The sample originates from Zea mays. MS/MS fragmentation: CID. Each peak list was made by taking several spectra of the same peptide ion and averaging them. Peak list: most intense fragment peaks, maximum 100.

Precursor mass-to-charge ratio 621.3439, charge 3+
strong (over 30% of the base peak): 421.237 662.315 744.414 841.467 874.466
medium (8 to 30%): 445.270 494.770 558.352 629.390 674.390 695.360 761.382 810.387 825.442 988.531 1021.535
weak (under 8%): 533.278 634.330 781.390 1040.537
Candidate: LVPHGGLAEFPDAILNAK 90%
PTMs: none
Formula: C86H136N22O24
Monoisotopic mass: 1861.0098 Da
Explained intensity: 80%
Backbone bonds with an ion: 7 of 17
Order not fixed by the main ion series: L1-L7, A8-E9, L15-K18
Peak annotations:
445.270  y4
558.352  y5
629.390  y6
744.414  y7
841.467  y8
421.237  y8 2+
988.531  y9
494.770  y9 2+
674.390  b7
874.466  b9
1021.535  b10
533.278  int(PHGGLA)